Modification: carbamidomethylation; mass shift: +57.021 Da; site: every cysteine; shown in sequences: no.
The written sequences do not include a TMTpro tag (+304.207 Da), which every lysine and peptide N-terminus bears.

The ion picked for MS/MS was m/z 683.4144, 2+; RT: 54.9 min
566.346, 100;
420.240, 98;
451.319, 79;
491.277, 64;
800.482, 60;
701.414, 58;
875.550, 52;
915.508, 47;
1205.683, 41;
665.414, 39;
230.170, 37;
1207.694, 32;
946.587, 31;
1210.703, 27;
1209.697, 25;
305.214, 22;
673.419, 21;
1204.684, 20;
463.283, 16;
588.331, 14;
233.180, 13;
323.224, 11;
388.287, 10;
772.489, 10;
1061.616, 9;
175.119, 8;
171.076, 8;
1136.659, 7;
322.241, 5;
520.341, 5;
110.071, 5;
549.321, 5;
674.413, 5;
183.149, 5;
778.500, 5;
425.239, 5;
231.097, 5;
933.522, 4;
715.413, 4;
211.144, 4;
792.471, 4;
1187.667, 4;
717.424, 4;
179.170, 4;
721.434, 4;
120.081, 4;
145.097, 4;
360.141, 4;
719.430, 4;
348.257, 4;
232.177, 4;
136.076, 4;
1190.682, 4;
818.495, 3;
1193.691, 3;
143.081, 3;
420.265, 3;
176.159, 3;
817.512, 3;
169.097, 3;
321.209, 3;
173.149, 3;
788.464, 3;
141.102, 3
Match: DAPIVN(deam)K (99%)
Mods: deamidation on N6
Chemical formula: C49[13C]14H106N10[15N]4O18
Theoretical neutral mass: 1364.8161 Da
Error: -1.3 ppm
Matched intensity: 68%
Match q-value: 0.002
Taxon: Homo sapiens
Neutral mass: 1364.814 Da
Stretches of unproven order: none
What each peak is:
internal AP-CO: 141.102
internal AP: 169.097
internal PI-CO: 183.149
internal PI: 211.144
intact tag: 305.214
b_1: 420.240
internal PIVN(deam): 425.239
y_1: 451.319
a_2: 463.283
b_2: 491.277
y_2-NH3: 549.321
y_2: 566.346
b_3: 588.331
y_3: 665.414
a_4: 673.419
precursor-H2O(2+): 674.413
b_4: 701.414
a_5: 772.489
y_4: 778.500
b_5: 800.482
y_5: 875.550
b_6: 915.508
y_6: 946.587

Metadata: Source organism: Homo sapiens. The digestion used trypsin. Fragmentation was carried out by HCD, with Orbitrap Exploris 480 as the instrument.